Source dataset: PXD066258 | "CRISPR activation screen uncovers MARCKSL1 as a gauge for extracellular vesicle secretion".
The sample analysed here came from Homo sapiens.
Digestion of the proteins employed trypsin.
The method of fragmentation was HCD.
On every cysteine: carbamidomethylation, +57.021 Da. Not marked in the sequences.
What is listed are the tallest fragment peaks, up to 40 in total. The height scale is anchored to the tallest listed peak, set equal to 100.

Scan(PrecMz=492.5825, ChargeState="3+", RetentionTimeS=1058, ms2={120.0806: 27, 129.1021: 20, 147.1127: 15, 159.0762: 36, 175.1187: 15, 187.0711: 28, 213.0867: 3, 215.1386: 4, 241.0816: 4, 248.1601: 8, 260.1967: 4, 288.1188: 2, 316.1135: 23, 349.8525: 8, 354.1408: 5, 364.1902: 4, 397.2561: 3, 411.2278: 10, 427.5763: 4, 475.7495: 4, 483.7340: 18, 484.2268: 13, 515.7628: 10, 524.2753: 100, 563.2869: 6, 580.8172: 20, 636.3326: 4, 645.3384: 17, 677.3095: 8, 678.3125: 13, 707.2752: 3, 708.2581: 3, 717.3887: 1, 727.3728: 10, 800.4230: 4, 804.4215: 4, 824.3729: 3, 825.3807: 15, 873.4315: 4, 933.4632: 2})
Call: DAEIPEGAARGPHR
P(correct): 90%
Other contenders: none found
Mods: none; Theoretical neutral mass: 1474.7277 Da; Error: -1.4 ppm; Backbone bonds with an ion: 6 of 13; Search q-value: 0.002; Observed mass: 1474.726 Da; Order taken from the database: D1-A2, G7-H13
Labelled peaks: a2 159.0762; y1 175.1187; b2 187.0711; a3 288.1188; b3 316.1135; y8++ 411.2278; y9++ 475.7495; y10-NH3++ 515.7628; y10++ 524.2753; y11++ 580.8172; y12-H2O++ 636.3326; y12++ 645.3384; y8-NH3 804.4215; y9-NH3 933.4632